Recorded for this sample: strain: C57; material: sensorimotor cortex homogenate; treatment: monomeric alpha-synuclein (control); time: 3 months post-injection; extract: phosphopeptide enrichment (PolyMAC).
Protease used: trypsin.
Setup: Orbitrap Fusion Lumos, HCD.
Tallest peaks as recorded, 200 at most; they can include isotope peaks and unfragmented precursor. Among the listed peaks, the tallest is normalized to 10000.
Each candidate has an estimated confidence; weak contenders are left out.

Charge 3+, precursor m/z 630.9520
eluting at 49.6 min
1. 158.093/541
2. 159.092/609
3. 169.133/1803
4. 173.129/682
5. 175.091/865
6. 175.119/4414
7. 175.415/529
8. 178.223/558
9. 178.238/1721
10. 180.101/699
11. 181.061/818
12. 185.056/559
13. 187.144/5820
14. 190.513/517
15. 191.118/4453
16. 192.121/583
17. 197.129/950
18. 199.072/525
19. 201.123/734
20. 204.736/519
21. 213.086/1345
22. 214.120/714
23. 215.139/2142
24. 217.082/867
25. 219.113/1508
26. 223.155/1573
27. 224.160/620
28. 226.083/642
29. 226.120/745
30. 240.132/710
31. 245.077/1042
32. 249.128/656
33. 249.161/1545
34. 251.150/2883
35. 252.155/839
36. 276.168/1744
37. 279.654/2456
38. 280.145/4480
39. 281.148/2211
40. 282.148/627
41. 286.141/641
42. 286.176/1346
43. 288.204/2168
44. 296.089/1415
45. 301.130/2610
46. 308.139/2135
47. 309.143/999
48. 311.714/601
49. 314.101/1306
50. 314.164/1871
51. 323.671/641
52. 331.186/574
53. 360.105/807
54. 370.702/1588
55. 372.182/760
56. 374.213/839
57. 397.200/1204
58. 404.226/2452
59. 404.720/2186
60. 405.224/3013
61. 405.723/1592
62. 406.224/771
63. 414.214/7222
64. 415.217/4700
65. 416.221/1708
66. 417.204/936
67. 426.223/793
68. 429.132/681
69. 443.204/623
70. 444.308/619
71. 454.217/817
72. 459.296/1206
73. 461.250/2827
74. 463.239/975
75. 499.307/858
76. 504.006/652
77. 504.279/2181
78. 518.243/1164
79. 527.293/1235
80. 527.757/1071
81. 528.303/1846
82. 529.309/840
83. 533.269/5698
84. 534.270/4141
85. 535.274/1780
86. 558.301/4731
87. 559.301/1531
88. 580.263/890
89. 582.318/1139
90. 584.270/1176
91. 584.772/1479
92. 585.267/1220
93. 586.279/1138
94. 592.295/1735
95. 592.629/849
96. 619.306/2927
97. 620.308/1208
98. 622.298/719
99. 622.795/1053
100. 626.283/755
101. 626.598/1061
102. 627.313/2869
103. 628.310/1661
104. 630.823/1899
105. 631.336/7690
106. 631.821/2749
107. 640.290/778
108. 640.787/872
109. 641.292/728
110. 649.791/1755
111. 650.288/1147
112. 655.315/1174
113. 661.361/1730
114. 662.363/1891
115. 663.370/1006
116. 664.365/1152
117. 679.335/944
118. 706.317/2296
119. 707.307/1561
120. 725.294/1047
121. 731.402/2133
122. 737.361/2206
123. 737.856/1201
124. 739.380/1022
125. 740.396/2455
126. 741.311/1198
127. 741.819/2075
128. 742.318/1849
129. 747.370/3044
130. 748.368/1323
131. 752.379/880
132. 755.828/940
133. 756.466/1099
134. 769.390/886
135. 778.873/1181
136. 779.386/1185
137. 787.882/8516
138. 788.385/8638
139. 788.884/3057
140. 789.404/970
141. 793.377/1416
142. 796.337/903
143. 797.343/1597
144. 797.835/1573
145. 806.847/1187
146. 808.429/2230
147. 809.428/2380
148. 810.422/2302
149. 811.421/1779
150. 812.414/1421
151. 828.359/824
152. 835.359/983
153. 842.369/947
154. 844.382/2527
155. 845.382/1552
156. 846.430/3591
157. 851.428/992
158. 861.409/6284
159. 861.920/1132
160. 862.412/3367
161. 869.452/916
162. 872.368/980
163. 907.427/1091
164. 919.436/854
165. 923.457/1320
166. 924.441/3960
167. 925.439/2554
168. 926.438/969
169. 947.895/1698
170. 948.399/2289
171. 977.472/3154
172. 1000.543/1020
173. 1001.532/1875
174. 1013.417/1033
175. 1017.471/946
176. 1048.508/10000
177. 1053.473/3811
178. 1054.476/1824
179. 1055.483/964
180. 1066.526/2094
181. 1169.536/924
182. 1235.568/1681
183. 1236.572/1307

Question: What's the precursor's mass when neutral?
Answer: Taking the proton mass 1.00728 off the m/z and then multiplying by 3 gives 1889.834 Da.

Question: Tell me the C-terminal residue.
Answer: It is arginine (R).

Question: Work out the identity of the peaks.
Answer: 158.093 -> y1-NH3 | 175.119 -> y1 | 191.118 -> a2 | 192.121 -> a2 M+1 | 219.113 -> b2 | 279.654 -> y5^2 | 314.164 -> y6-H3PO4^2 | 374.213 -> y3 | 461.250 -> y4 | 558.301 -> y5 | 559.301 -> y5 M+1 | 725.294 -> y6 | 737.361 -> y13-H3PO4^2 | 787.882 -> y14-H3PO4^2 | 788.385 -> y14-H3PO4^2 M+1 | 788.884 -> y14-H3PO4^2 M+2 | 828.359 -> y14-NH3^2 | 861.409 -> y15-H3PO4^2 | 869.452 -> y8-H3PO4 | 1053.473 -> b9 | 1054.476 -> b9 M+1 | 1055.483 -> b9 M+2 | 1235.568 -> b11-H3PO4 | 1236.572 -> b11-H3PO4 M+1

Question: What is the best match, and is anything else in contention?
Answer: {"AFTGREFDELS[+79.9663]PSAQR": "99%"}

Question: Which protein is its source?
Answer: Sarcoplasmic/endoplasmic reticulum calcium ATPase 2 (Atp2a2, O55143), residues 651 to 666.

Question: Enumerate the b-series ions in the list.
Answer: b2 and b9.

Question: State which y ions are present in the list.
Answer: y1, y3, y4, y5 and y6.